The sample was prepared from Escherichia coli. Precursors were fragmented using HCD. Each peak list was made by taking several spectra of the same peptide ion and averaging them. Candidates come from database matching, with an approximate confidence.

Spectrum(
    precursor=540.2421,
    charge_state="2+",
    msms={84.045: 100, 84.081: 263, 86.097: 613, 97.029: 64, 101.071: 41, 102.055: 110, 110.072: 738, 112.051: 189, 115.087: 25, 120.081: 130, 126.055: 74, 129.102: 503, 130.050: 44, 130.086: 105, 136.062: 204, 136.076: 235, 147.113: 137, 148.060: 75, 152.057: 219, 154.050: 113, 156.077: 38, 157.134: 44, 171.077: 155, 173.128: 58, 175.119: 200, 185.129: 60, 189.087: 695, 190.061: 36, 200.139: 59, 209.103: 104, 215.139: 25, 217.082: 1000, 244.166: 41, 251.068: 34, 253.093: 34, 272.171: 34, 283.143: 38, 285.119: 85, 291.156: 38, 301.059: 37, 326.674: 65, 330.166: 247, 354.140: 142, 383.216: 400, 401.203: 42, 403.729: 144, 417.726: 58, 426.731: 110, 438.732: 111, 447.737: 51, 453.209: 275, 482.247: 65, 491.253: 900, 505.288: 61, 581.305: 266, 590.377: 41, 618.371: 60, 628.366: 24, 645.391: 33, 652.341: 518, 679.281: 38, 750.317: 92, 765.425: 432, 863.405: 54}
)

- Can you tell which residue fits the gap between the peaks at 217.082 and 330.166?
  The residue mass of leucine or isoleucine (L/I) is 113.084, which matches the gap of 113.084.

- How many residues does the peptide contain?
  Length: 9 residues.

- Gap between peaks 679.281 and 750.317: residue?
  Between the peaks lies a gap of 71.036, matching alanine (A), for which the residue mass is 71.037.

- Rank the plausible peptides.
  SELAKVS[+79.9663]HE
Assignment confidence: 0.99
Not ruled out: none found

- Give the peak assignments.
  217.08 -> b2, 491.25 -> prec-H3PO4^2, 110.07 -> Imm-H, 189.09 -> a2, 86.10 -> Imm-L/I, 652.34 -> y6-H3PO4, 765.43 -> y7-H3PO4, 383.22 -> y7-H3PO4^2, 453.21 -> y4-H3PO4, 581.31 -> y5-H3PO4, 84.08 -> Imm-K-NH3, 330.17 -> b3, 354.14 -> y3-H3PO4, 102.06 -> Imm-E, 84.05 -> Imm-E-H2O, 750.32 -> y6, 285.12 -> y2, 148.06 -> y1, 326.67 -> y6-H3PO4^2, 185.13 -> internal LA, 200.14 -> internal AK, 417.73 -> b8-H3PO4^2, 863.41 -> y7, 447.74 -> y8-H3PO4^2, 157.13 -> internal LA-CO, 130.05 -> y1-H2O, 401.20 -> b4, 291.16 -> y5-H3PO4^2, 679.28 -> y5, 628.37 -> b6

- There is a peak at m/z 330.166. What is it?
  The signal at m/z 330.166 is annotated b3: the first 3 residues (SEL), charge 1+.

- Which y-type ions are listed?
  y1, y2, y5, y6 and y7.

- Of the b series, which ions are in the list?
  b2, b3, b4 and b6.

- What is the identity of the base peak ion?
  m/z 217.082: b2, the first 2 residues (SE), charge 1+.